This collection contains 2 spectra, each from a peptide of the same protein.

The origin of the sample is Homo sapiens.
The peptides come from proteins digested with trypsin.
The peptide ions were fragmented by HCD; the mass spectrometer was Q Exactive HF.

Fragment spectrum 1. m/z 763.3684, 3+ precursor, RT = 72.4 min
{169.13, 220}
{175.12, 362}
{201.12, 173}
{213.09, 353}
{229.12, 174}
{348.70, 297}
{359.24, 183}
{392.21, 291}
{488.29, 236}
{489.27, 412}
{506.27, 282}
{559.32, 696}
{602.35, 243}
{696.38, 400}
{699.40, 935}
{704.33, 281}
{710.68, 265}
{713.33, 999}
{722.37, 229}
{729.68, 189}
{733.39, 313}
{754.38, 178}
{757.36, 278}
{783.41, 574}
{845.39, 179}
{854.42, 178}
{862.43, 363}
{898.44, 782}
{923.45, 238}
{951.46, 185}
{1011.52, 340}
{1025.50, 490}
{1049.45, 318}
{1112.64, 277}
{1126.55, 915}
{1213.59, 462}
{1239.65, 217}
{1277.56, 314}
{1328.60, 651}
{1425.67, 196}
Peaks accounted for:
1126.55,y_10
898.44,y_8
559.32,y_5
783.41,y_7
489.27,internal-FIDL
696.38,y_6
175.12,y_1
1011.52,y_9
1049.45,b_10
1277.56,b_12
348.70,y_6 2+
392.21,y_7 2+
506.27,y_9 2+
757.36,prec-H2O 3+
710.68,y_19 3+
488.29,y_4
722.37,y_13 2+
1239.65,y_11
729.68,y_20 3+
951.46,y_17 2+
359.24,y_3
854.42,y_15 2+
229.12,internal-ID
201.12,internal-ID-CO
Suggested sequence: TGPMGHTYGFIDLDSHAEALR
Confidence: almost certain

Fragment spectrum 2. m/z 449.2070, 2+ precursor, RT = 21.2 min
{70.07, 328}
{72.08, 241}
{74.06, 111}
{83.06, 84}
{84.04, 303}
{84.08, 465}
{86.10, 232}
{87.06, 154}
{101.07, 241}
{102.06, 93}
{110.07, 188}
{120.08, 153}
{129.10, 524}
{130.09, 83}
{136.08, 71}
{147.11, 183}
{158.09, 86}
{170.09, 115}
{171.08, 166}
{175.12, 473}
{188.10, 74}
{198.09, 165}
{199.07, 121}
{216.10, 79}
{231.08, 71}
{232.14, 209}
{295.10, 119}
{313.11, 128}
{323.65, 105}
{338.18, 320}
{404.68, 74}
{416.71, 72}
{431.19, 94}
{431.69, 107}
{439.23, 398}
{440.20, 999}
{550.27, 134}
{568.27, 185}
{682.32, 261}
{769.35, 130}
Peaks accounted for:
440.20,prec-H2O 2+
175.12,y_1
439.23,y_3
338.18,y_2
84.04,E-H2O immonium
682.32,y_5
101.07,a_1
568.27,y_4
198.09,b_2-H2O
87.06,N immonium
550.27,y_4-H2O
769.35,y_6
313.11,b_3-NH3
199.07,b_2-NH3
74.06,T immonium
102.06,E immonium
158.09,y_1-NH3
216.10,b_2
188.10,a_2
136.08,Y immonium
Suggested sequence: QSNETYR
Confidence: almost certain

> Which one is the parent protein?
RNA-binding protein 6 (RBM6, P78332).

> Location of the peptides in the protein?
TGPMGHTYGFIDLDSHAEALR (694-714), QSNETYR (1102-1108).

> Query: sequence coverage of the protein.
The protein has 1123 residues and they cover 28 of them (2%).